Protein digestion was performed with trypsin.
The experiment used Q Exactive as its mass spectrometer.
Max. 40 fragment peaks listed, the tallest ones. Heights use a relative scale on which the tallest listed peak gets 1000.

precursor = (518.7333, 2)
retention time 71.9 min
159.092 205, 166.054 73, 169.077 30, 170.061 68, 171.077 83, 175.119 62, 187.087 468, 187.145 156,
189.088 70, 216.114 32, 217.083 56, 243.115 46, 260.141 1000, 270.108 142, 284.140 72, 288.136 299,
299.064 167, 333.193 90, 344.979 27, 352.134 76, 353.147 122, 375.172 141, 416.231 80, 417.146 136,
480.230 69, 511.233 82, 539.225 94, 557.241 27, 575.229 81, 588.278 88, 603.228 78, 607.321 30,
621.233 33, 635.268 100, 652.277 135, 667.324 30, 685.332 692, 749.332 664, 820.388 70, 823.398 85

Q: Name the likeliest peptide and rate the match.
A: TDGKPWWM[Oxidation]
How sure: very high
Alternative assignments: none close

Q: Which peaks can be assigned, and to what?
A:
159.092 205 [immonium W], 166.054 73 [y(1)], 169.077 30 [n/a], 170.061 68 [n/a], 171.077 83 [n/a], 175.119 62 [n/a], 187.087 468 [n/a], 187.145 156 [n/a],
189.088 70 [a(2)], 216.114 32 [n/a], 217.083 56 [b(2)], 243.115 46 [n/a], 260.141 1000 [n/a], 270.108 142 [n/a], 284.140 72 [n/a], 288.136 299 [y(2)-CH4SO],
299.064 167 [n/a], 333.193 90 [n/a], 344.979 27 [n/a], 352.134 76 [y(2)], 353.147 122 [n/a], 375.172 141 [n/a], 416.231 80 [n/a], 417.146 136 [n/a],
480.230 69 [n/a], 511.233 82 [n/a], 539.225 94 [n/a], 557.241 27 [n/a], 575.229 81 [n/a], 588.278 88 [n/a], 603.228 78 [n/a], 607.321 30 [n/a],
621.233 33 [n/a], 635.268 100 [y(4)], 652.277 135 [n/a], 667.324 30 [b(6)-H2O], 685.332 692 [b(6)], 749.332 664 [n/a], 820.388 70 [y(6)], 823.398 85 [n/a]

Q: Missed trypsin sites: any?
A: Count: 0.

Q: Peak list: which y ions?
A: y1, y2, y4 and y6.

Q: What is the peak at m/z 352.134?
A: m/z 352.134 is labelled y(2), which refers to the last 2 residues (WM), charge 1+.

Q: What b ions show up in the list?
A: b2 and b6.